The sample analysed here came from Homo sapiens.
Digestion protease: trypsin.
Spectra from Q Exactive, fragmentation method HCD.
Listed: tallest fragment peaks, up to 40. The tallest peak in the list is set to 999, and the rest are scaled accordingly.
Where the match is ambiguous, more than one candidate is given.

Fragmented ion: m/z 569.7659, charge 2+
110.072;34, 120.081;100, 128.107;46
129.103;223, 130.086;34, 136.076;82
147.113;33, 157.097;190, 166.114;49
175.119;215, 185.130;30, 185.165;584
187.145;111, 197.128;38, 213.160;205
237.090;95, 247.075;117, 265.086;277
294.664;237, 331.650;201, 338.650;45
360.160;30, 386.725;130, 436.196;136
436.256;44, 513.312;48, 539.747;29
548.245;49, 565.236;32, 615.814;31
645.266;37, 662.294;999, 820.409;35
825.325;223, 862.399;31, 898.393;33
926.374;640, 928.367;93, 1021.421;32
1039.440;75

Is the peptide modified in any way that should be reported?
Yep: dioxidation on M4 and carbamidomethylation on C8.

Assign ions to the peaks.
y1 = 175.119 | y3 = 436.196 | y4 = 565.236 | y5 = 662.294 | y5++ = 331.650 | y6 = 825.325 | y7 = 926.374 | b2 = 213.160 | y5-NH3 = 645.266 | a2 = 185.165 | int. TM(+31.99)-CO = 237.090 | int. TM(+31.99)-H2O = 247.075 | int. TM(+31.99) = 265.086

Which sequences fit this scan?
VLTM(+31.99)PETC(+57.02)R
Reliability: good
Other contenders: -

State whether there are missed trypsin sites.
Zero missed sites.

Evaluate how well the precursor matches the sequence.
The calculated m/z comes out at 569.7652, for an error of +1.2 ppm.